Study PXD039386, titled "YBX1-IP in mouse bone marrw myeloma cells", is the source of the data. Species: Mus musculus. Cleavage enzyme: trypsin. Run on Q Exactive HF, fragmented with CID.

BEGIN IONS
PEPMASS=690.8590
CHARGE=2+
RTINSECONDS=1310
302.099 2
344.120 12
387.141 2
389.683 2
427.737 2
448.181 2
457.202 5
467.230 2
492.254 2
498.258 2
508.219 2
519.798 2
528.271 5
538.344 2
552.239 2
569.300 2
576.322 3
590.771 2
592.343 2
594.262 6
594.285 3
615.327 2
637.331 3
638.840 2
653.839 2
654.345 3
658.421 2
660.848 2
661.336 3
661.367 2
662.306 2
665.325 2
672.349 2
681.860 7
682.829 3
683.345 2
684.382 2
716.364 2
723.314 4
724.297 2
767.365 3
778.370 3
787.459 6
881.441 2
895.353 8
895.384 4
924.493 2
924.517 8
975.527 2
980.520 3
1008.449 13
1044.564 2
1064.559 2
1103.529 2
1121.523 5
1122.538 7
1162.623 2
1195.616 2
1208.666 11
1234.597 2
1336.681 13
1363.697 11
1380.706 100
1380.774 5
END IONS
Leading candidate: (cam)-DGNLHEGDIILK
Certainty: 60%
Other candidates: D(cam)GNLHEGDIILK, probability 30%
Protein: Tight junction protein 2 (Tjp2, Q9Z0U1)
Location: 321-332
Protein's organism: Mus musculus
Assignments, assuming the first: prec = 1380.71; b9 = 1008.45; b3 = 344.12; y11 = 1208.67; y8 = 924.52; b8 = 895.35; prec-18^2 = 681.86; b5 = 594.26; y7 = 787.46; b10 = 1121.52; b4 = 457.20; b6 = 723.31; y10^2 = 576.32; b10-18 = 1103.53; y6 = 658.42; EGD internal = 302.10; b11 = 1234.60; b8^2 = 448.18